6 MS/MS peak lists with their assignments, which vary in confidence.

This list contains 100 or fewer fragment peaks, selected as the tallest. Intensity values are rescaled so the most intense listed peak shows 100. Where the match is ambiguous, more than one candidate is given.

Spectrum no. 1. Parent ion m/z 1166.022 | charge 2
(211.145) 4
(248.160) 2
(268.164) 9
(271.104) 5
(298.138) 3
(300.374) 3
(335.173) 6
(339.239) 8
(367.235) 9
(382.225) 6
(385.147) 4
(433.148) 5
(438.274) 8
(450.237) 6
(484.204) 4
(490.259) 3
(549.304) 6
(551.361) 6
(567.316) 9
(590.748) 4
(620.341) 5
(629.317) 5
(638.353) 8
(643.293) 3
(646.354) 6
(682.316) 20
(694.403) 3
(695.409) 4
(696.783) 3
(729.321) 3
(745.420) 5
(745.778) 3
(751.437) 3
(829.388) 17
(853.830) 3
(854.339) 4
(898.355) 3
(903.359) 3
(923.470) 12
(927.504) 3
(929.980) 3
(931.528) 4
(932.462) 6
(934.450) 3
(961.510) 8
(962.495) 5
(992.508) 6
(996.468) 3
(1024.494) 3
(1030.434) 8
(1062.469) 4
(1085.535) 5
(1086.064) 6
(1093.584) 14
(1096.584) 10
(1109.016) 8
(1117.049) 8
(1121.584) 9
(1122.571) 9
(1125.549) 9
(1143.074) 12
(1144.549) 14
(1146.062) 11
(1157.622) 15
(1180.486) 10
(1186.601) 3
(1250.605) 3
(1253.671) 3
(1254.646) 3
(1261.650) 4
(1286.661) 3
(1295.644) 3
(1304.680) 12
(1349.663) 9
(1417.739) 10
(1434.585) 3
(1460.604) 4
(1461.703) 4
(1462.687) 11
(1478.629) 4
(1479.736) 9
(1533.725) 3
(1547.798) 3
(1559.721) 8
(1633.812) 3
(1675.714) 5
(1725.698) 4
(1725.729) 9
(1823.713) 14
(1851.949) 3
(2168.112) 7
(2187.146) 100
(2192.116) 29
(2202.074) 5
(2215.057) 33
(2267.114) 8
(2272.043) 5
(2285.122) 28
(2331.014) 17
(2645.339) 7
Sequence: S[Phospho]GSSSPDSEITELK[Label:2H(4)]FPSINHD [0.55]; or SGSSS[Phospho]PDSEITELK[Label:2H(4)]FPSINHD [0.20]; or SGSS[Phospho]SPDSEITELK[Label:2H(4)]FPSINHD [0.05]; or SGS[Phospho]SSPDSEITELK[Label:2H(4)]FPSINHD [0.05]
Protein: CTP synthase 1 (CTPS1, P17812)
Taxon: Homo sapiens
Fragment assignments (top candidate):
- y2+, 271.104
- y3+, 385.147
- y6+, 682.316
- y7+, 829.388
- y16++, 923.470
- y8+, 961.510
- b11-H3PO4+, 1030.434
- prec-H3PO4++, 1117.049
- y10-NH3+, 1186.601
- y11-H2O+, 1286.661
- y11+, 1304.680
- y12+, 1417.739
- y14+, 1633.812

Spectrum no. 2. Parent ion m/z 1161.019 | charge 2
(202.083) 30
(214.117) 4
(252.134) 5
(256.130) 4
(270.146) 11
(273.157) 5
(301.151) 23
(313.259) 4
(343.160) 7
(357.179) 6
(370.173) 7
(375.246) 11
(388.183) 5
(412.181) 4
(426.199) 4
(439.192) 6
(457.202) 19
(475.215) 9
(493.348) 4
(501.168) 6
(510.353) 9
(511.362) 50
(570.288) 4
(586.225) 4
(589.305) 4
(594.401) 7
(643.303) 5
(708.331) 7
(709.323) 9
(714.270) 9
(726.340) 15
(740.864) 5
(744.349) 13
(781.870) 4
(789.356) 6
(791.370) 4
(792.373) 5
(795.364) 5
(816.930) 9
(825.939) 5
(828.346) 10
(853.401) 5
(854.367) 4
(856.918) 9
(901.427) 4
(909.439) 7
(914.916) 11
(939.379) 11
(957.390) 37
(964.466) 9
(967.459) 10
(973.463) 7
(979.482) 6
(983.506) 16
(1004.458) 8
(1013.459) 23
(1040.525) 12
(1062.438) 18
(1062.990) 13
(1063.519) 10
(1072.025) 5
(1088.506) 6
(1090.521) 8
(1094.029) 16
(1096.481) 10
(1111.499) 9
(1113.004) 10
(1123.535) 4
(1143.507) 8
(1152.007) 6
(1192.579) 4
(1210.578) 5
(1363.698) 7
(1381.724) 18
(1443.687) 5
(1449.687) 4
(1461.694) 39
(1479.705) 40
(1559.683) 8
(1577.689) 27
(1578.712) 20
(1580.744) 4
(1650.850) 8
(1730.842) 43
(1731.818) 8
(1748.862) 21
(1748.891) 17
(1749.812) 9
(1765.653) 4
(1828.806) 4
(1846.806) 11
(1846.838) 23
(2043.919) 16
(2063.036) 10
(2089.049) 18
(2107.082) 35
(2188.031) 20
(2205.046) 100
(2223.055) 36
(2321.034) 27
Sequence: SNVSSPATPTASSS[Phospho]SSTT[Phospho]PTR[Label:13C(6)]K[Label:2H(4)] [0.20]; or SNVSSPATPTASSSS[Phospho]STT[Phospho]PTR[Label:13C(6)]K[Label:2H(4)] [0.20]; or SNVSSPATPTASSSSS[Phospho]TT[Phospho]PTR[Label:13C(6)]K[Label:2H(4)] [0.15]; or SNVSSPATPTASS[Phospho]SSSTT[Phospho]PTR[Label:13C(6)]K[Label:2H(4)] [0.15]
Fragment assignments (top candidate):
- b2+, 202.083
- PAT-H2O internal, 252.134
- SPA internal, 256.130
- PAT internal, 270.146
- a3+, 273.157
- b3+, 301.151
- y2+, 313.259
- SSPA internal, 343.160
- SPAT internal, 357.179
- b4-H2O+, 370.173
- b4+, 388.183
- b5-H2O+, 457.202
- b5+, 475.215
- y4-H2O+, 493.348
- y4+, 511.362
- y5-H3PO4+, 594.401
- b7+, 643.303
- b8-H2O+, 726.340
- b8+, 744.349
- y17-H2O++, 914.916
- y10-H3PO4+, 1123.535
- prec-H2O++, 1152.007
- y11-H3PO4+, 1210.578
- y14-H3PO4+, 1479.705
- y14-H2O+, 1559.683
- y14+, 1577.689
- y15-H3PO4+, 1580.744
- y17-H3PO4+, 1748.862
- y17-H2O+, 1828.806
- y17+, 1846.838
- prec+, 2321.034

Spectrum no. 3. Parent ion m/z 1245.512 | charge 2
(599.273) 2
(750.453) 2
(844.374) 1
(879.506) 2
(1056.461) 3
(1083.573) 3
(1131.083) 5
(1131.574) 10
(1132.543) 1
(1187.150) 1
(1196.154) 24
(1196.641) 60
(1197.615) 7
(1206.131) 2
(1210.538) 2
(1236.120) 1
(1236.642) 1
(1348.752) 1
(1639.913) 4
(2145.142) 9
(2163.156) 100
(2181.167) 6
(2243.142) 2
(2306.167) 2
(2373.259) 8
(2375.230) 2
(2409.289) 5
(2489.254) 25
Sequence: SASSYSDIEEIAT[Phospho]PDSSAPSS[Phospho]PK[Label:2H(4)] [0.20]; or S[Phospho]ASSYSDIEEIATPDSSAPSS[Phospho]PK[Label:2H(4)] [0.10]; or SAS[Phospho]SYSDIEEIATPDSSAPSS[Phospho]PK[Label:2H(4)] [0.05]; or SASS[Phospho]YSDIEEIATPDSSAPSS[Phospho]PK[Label:2H(4)] [0.05]
Fragment assignments (top candidate):
- y5+, 599.273
- y8+, 844.374
- y10+, 1056.461
- y12-H3PO4+, 1210.538

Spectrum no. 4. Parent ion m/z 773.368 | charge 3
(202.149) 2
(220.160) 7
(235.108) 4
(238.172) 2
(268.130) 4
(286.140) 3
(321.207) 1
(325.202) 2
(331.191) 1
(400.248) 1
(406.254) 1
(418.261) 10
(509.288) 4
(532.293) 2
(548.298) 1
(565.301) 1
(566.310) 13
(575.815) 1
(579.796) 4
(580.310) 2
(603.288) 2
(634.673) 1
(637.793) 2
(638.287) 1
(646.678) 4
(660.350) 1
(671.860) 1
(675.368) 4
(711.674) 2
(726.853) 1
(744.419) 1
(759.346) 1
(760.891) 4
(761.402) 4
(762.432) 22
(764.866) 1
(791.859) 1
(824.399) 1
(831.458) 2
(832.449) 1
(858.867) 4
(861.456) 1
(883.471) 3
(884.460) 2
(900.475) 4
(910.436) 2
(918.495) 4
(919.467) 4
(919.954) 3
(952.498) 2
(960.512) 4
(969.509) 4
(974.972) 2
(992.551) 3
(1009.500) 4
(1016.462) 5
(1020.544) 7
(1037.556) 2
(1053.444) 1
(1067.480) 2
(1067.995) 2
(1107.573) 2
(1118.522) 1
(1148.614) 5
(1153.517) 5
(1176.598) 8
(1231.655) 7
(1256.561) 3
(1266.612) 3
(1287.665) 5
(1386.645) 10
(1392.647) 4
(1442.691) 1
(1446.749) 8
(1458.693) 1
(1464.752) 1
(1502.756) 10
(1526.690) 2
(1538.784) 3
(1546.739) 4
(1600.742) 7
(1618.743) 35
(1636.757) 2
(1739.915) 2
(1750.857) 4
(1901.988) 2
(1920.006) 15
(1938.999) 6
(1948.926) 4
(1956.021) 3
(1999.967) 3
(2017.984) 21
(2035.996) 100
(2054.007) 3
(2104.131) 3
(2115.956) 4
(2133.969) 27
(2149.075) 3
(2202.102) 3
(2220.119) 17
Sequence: ALPTSK[Label:2H(4)]PEGS[Phospho]LHSS[Phospho]PVGPSSSK[Label:2H(4)] [0.75]; or ALPTS[Phospho]K[Label:2H(4)]PEGSLHSS[Phospho]PVGPSSSK[Label:2H(4)] [0.10]; or ALPTSK[Label:2H(4)]PEGS[Phospho]LHS[Phospho]SPVGPSSSK[Label:2H(4)] [0.10]
Protein: Zinc finger CCCH domain-containing protein 4 (ZC3H4, Q9UPT8)
Taxon: Homo sapiens
Fragment assignments (top candidate):
- y2-H2O+, 220.160
- y2+, 238.172
- PTS-H2O internal, 268.130
- PTS internal, 286.140
- TSK[Label:2H(4)] internal, 321.207
- y3+, 325.202
- PTSK[Label:2H(4)] internal, 418.261
- y5+, 509.288
- y6-H2O+, 548.298
- y6+, 566.310
- y8-H2O+, 744.419
- y8+, 762.432
- y9-H3PO4+, 831.458
- y16++, 858.867
- y10-H3PO4+, 918.495
- y18-H3PO4++, 919.467
- y10+, 1016.462
- y20++, 1067.480
- y11+, 1153.517
- y12+, 1266.612
- y14-H3PO4+, 1392.647
- b14-H3PO4+, 1458.693
- y16-H3PO4+, 1618.743
- y17-H3PO4+, 1750.857
- y20-H3PO4+, 2035.996
- y20-H2O+, 2115.956
- y20+, 2133.969
- y21-H3PO4+, 2149.075

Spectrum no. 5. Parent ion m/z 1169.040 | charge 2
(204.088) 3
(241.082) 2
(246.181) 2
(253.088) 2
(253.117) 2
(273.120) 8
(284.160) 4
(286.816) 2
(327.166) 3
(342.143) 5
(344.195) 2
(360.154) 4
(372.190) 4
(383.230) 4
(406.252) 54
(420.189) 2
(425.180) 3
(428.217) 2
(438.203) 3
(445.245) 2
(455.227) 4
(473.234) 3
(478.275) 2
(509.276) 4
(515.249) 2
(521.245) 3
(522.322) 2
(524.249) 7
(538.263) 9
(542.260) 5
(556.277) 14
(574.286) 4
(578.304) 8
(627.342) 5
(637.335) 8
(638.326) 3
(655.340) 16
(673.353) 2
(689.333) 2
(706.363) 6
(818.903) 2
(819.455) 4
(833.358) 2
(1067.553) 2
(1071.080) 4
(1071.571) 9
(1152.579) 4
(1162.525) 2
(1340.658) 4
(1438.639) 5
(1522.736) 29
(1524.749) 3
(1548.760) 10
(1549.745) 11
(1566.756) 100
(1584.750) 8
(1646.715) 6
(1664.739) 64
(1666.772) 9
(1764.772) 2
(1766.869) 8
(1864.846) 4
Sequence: SGQSLTVPESTYTS[Phospho]IQGDPQR[Label:13C(6)] [0.55]; or SGQSLTVPESTYT[Phospho]SIQGDPQR[Label:13C(6)] [0.30]; or SGQSLTVPEST[Phospho]YTSIQGDPQR[Label:13C(6)] [0.05]
Protein: Phosphoprotein associated with glycosphingolipid-enriched microdomains 1 (PAG1, Q9NWQ8)
Taxon: Homo sapiens
Fragment assignments (top candidate):
- b3+, 273.120
- b4-H2O+, 342.143
- b4+, 360.154
- y3+, 406.252
- a5+, 445.245
- b5-H2O+, 455.227
- b5+, 473.234
- b6-H2O+, 556.277
- b6+, 574.286
- y5+, 578.304
- b7-H2O+, 655.340
- b7+, 673.353
- y6-NH3+, 689.333
- y6+, 706.363
- y7+, 819.455
- y10-H3PO4+, 1152.579
- y12-H3PO4+, 1340.658
- y12+, 1438.639
- y14-H3PO4+, 1566.756
- y14-H2O+, 1646.715
- y14+, 1664.739
- y16-H3PO4+, 1766.869
- y16+, 1864.846

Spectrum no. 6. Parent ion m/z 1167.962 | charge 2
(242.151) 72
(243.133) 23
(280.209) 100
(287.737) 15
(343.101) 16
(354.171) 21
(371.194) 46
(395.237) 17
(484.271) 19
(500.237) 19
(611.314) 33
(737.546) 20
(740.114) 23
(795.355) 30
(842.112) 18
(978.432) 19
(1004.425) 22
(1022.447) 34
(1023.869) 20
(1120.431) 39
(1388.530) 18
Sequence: LQELESC[Carbamidomethyl]SGLGS[Phospho]TS[Phospho]DDTDVR[Label:13C(6)] [0.50]; or LQELESC[Carbamidomethyl]SGLGST[Phospho]S[Phospho]DDTDVR[Label:13C(6)] [0.25]; or LQELESC[Carbamidomethyl]SGLGS[Phospho]T[Phospho]SDDTDVR[Label:13C(6)] [0.20]
Protein: GTPase-activating protein and VPS9 domain-containing protein 1 (GAPVD1, Q14C86)
Taxon: Homo sapiens
Fragment assignments (top candidate):
- b2+, 242.151
- EL internal, 243.133
- y2+, 280.209
- b3-NH3+, 354.171
- b3+, 371.194
- y3+, 395.237
- b4+, 484.271
- QELE internal, 500.237
- y5+, 611.314
- y7-H3PO4+, 795.355
- b9+, 1004.425
- y10-H3PO4+, 1120.431
- y12+, 1388.530

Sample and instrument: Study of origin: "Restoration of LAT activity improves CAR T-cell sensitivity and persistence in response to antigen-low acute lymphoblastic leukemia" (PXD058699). The specimen is from Homo sapiens. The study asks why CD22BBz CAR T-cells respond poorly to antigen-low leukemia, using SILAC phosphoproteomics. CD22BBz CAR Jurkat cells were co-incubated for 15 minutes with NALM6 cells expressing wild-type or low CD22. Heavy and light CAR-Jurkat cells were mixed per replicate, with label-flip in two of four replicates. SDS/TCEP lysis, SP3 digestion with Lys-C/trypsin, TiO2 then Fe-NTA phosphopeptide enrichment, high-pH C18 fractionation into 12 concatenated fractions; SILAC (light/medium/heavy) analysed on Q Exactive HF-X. The peptides come from proteins digested with trypsin. Instrument for these spectra: Q Exactive HF-X. Fragment peaks have been charge-reduced to 1+ wherever their charge could be determined.